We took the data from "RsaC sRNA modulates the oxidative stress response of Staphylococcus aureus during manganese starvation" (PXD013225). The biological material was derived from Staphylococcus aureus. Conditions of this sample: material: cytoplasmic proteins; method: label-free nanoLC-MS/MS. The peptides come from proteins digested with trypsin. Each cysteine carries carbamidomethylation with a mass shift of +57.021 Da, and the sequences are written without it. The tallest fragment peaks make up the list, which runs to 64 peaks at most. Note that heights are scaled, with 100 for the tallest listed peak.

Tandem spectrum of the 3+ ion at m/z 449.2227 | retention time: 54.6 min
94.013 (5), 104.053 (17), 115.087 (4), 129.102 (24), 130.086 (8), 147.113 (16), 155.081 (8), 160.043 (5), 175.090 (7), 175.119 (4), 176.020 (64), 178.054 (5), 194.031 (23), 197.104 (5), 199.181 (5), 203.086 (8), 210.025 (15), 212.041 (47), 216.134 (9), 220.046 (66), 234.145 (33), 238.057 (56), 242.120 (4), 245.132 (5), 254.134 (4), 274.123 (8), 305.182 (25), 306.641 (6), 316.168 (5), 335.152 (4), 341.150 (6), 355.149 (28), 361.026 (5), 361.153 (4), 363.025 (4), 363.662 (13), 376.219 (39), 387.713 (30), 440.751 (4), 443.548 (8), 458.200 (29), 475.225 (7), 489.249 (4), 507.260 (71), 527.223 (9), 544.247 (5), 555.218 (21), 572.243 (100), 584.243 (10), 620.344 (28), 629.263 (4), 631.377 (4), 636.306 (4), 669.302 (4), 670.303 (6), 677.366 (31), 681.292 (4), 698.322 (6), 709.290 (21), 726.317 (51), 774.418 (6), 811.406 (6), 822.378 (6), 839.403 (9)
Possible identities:
1) GREDNPGIMAASK 0.99
Modified residues: none
Monoisotopic mass: 1344.6456 Da
Mass error: +0.5 ppm
Cleavages seen: 9 of 12
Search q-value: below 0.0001
Source protein: Probable malate:quinone oxidoreductase 2 (mqo2, P65424)
Taxon: Staphylococcus aureus
What each peak is:
- imm. M, 104.053
- y(1)-H2O, 129.102
- y(1)-NH3, 130.086
- y(1), 147.113
- int PG, 155.081
- int MA-CO, 175.090
- b(2)-NH3, 197.104
- int MA, 203.086
- y(2)-H2O, 216.134
- y(2), 234.145
- y(5)-H2O 2+, 245.132
- y(5) 2+, 254.134
- int MAA, 274.123
- y(3), 305.182
- int IMA, 316.168
- b(6) 2+, 335.152
- b(7)-NH3 2+, 355.149
- int MAAS, 361.153
- b(7) 2+, 363.662
- y(4), 376.219
- y(8) 2+, 387.713
- parent-NH3 3+, 443.548
- b(4), 458.200
- y(5)-H2O, 489.249
- y(5), 507.260
- a(5), 544.247
- b(5)-NH3, 555.218
- b(5), 572.243
- y(6), 620.344
- y(12)-NH3 2+, 636.306
- b(6), 669.302
- y(7), 677.366
- a(7), 698.322
- b(7)-NH3, 709.290
- b(7), 726.317
- y(8), 774.418
- a(8), 811.406
- b(8)-NH3, 822.378
- b(8), 839.403